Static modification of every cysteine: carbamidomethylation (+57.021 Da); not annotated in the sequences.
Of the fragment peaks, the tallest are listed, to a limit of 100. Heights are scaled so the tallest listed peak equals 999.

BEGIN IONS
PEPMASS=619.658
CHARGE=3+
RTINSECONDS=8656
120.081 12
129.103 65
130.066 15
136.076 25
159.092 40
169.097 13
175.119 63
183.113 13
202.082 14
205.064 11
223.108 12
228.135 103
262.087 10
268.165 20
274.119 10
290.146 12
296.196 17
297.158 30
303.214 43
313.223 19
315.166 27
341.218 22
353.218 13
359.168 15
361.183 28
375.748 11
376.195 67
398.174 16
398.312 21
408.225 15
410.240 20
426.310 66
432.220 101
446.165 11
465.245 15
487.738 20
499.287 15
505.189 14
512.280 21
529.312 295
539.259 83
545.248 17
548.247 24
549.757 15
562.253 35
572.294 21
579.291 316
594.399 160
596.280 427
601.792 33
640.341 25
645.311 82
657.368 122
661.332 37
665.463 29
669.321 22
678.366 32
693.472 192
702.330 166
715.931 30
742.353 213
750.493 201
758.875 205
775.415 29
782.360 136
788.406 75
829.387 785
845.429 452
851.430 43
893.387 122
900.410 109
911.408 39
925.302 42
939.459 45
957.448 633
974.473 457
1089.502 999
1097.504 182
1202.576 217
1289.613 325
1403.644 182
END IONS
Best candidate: GVALLNSLDEGMQPEKR
How sure: high, 99%
Calculated monoisotopic mass: 1855.9462 Da
Matched intensity: 54%
Bonds covered: 13 of 16
From protein: FUSE-binding protein 2 / KH-type splicing regulatory protein (TGRH88_055920, A0A7J6JZ78)
Taxon: Toxoplasma gondii
Neutral mass: 1855.952 Da
Peaks accounted for:
y1+: 175.119
y2+: 303.214
y4+: 529.312
y5+: 657.368
y6+: 788.406
y7+: 845.429
y8+: 974.473
y8++: 487.738
y9+: 1089.502
y9++: 545.248
y10+: 1202.576
y10++: 601.792
y11+: 1289.613
y11++: 645.311
y12+: 1403.644
y12++: 702.330
y13++: 758.875
b3+: 228.135
b4+: 341.218
y4-NH3+: 512.280
y5-NH3+: 640.341
y8-NH3+: 957.448
a2+: 129.103
internal-NS: 202.082
internal-LNS-H2O: 297.158
internal-LNS: 315.166
Another precursor seems to contribute: KLALPAVGM(+15.99)GASYFAADR, charge 3, m/z 618.66; its peaks: y2+ 290.146, b3+ 313.223, y3+ 361.183, b4+ 426.310, y4+ 432.220, y5+ 579.291, b6+ 594.399, y6+ 742.353, y7+ 829.387

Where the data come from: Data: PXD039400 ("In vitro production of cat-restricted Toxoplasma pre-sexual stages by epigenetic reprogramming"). The study's record names Homo sapiens and Toxoplasma gondii RH. Recorded for this sample: strain: RH AP2XII-1 mAID / AP2XI-2 mAID; material: infected human foreskin fibroblast cells; genotype: AP2XII-1 and AP2XI-2 conditional double knockdown (auxin-inducible degron); treatment: indole-3-acetic acid (AP2 depletion); time: 48 h; medium: DMEM with 10% fetal bovine serum. Cleaved with trypsin. The data come from Q Exactive HF.